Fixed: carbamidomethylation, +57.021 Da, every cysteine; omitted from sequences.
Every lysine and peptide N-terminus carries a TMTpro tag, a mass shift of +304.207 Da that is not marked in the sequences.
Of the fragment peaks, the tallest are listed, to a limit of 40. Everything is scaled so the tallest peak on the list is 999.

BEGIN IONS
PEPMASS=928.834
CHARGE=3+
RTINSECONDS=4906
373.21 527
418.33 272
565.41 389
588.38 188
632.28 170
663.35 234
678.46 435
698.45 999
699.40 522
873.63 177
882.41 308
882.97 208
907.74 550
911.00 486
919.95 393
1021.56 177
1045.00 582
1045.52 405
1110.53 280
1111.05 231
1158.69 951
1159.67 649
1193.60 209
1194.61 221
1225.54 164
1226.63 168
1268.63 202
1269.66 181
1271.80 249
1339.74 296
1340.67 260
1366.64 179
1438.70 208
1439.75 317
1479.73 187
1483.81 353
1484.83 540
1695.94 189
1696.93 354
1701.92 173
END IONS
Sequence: STEGSNDTAAQIGQVETLINK (90%)
Modifications: only the fixed ones | Molecular formula: C105[13C]14H200N28[15N]4O43 | Theoretical neutral mass: 2783.4798 Da | Matched intensity: 23% | Backbone bonds with an ion: 5 of 20 | Source protein: Ribose ABC transporter, periplasmic ribose-binding protein RbsB (KY5_6928, A0A291QKB2) | Protein positions: 87-107 | Observed mass: 2783.480 Da
Annotated peaks:
565.41: y2
678.46: y3
873.63: b15-H2O 2+
882.41: b15 2+
1021.56: y6
1110.53: b19 2+
1158.69: b20-H2O 2+
1366.64: b11
1479.73: b12

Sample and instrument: Taxonomy: Streptomyces formicae. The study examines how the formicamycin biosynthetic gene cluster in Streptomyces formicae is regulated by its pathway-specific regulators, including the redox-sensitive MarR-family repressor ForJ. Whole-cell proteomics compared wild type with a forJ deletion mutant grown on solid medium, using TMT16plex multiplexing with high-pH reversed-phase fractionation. The sample: material: whole-cell biomass; medium: SFM agar; time: 5 days growth. The peptides come from proteins digested with trypsin. MS/MS on Orbitrap Eclipse, fragmentation by CID. Fragment m/z values are accurate only to about 0.5.